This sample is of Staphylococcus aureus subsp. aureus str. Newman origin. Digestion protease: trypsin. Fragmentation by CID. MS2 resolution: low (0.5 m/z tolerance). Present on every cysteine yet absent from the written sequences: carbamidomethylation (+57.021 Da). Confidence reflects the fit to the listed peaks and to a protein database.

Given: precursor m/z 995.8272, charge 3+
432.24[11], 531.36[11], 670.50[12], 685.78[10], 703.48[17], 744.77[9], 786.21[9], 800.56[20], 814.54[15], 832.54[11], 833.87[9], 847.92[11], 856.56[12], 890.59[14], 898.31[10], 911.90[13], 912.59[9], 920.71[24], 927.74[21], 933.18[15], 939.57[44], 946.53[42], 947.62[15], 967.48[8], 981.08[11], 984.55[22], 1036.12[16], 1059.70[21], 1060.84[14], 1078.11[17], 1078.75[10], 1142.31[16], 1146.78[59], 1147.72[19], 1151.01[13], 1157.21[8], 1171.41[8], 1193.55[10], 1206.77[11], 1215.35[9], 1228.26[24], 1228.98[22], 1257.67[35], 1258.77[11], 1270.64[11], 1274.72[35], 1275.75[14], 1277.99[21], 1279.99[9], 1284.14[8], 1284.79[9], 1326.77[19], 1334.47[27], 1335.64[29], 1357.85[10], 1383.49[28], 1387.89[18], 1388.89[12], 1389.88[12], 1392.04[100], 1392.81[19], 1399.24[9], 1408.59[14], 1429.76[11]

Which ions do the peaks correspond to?
432.24: y4, 531.36: y5, 703.48: y7, 832.54: y8, 946.53: y9, 1059.70: y10, 1146.78: y11, 1274.72: y12, 1387.89: y13, 1036.12: y19++, 1151.01: y21++, 1215.35: y22++, 1279.99: y23++, 1408.59: y25++, 939.57: y25+++, 800.56: b7, 1357.85: b12, 856.56: b15++, 920.71: b16++, 1228.26: b22++, 1277.99: b23++, 1334.47: b24++, 1392.04: b25++, 814.54: y8-H2O, 1257.67: y12-NH3, 947.62: y9 M+1, 1060.84: y10 M+1, 1147.72: y11 M+1, 1258.77: y12-NH3 M+1, 1275.75: y12 M+1, 1388.89: y13 M+1

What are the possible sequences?
* AVEQEENDAKKDQLLQSLNEGDVIDGK: confident

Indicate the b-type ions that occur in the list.
b7, b12, b15, b16, b22, b23, b24 and b25.

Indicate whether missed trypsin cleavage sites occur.
The chain stayed uncut after K10 and K11, which makes 2.